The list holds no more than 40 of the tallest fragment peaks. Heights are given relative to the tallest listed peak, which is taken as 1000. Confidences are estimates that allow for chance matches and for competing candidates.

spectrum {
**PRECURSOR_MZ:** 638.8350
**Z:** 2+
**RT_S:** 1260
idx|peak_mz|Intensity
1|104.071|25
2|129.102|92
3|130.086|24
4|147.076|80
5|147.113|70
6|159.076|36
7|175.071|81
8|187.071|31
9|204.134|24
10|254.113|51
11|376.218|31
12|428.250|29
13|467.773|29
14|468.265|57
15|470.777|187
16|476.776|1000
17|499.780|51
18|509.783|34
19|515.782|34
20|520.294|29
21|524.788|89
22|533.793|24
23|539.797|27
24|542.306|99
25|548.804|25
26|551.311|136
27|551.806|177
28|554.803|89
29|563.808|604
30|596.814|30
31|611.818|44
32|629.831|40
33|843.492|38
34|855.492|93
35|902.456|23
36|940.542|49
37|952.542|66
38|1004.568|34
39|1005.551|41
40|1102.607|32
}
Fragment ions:
m/z 129.102: y1-H2O
m/z 130.086: y1-NH3
m/z 147.076: a2
m/z 147.113: y1
m/z 175.071: b2
m/z 254.113: b3-H2O
m/z 376.218: y3
m/z 551.806: y8(2+)
m/z 629.831: precursor-H2O(2+)
m/z 1005.551: y7
m/z 1102.607: y8
Interpretation: SSPPEK[Hex]ITQK
How sure: very low, 35%
Observed mass: 1275.655 Da

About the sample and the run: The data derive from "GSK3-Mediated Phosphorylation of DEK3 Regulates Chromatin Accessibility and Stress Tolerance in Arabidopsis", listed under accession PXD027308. The specimen is from Arabidopsis thaliana. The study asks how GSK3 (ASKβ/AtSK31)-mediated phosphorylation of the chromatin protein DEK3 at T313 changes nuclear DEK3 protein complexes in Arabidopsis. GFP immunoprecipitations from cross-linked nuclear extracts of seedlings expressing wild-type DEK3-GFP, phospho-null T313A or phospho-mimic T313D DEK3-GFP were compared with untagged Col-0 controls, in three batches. Recorded for this sample: material: seedling nuclei; time: 10 days old; genotype: DEK3-GFP wild type; treatment: GFP immunoprecipitation; extract: anti-GFP pull-down of cross-linked nuclear extract. Enzyme: trypsin. Spectra from Q Exactive, fragmentation method HCD.